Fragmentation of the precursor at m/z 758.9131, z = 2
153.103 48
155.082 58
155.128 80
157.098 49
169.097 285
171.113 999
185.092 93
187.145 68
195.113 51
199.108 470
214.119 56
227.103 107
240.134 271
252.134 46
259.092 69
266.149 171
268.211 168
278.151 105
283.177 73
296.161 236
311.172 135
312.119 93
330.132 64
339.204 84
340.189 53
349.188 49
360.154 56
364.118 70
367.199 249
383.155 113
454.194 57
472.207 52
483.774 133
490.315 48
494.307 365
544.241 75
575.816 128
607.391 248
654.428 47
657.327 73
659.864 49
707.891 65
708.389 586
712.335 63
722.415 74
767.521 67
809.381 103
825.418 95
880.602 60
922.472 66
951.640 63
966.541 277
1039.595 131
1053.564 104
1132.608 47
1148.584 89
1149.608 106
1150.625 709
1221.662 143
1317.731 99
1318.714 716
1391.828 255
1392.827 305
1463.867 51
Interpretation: TPPAPSPFDLPELK(+8.01)
ID confidence: 99%
Elemental formula: C65[13C]6H109N13[15N]2O21; Precursor mass error: +3.4 ppm; Matched intensity: 70%; Cleavages seen: 11 of 13; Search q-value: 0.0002; Protein: Chromosome-associated kinesin KIF4A (KIF4A, O95239); Protein positions: 1181-1194; Taxon: Homo sapiens
Labelled peaks:
y1+: 155.128
y2+: 268.211
y4+: 494.307
y5+: 607.391
y6+: 722.415
y8+: 966.541
y8++: 483.774
y9+: 1053.564
y10+: 1150.625
y10++: 575.816
y11+: 1221.662
y12+: 1318.714
y12++: 659.864
y13++: 708.389
b2+: 199.108
b3+: 296.161
b4+: 367.199
y10-H2O+: 1132.608
b3-H2O+: 278.151
b4-H2O+: 349.188
a2+: 171.113
a4+: 339.204
PS-CO internal: 157.098
PA internal: 169.097
PS internal: 185.092
PP internal: 195.113
PE internal: 227.103
PPA internal: 266.149
LPE internal: 340.189
PFD internal: 360.154
PSPFD internal: 544.241
PSPFDL internal: 657.327

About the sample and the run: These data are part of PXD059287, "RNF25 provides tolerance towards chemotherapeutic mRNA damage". Taxonomy: Homo sapiens. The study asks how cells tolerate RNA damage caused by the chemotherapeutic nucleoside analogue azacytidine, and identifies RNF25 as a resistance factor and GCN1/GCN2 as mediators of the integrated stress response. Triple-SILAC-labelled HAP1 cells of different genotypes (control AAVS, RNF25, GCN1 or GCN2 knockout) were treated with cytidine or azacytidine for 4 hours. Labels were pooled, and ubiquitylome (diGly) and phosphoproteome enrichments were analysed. The sample: strain: HAP1; material: cells; dose: 5 µM; time: 4 hours; extract: diGly (ubiquitin remnant) peptide enrichment. Protein cleavage by trypsin. The instrument was Q Exactive Plus, and the fragmentation method was HCD.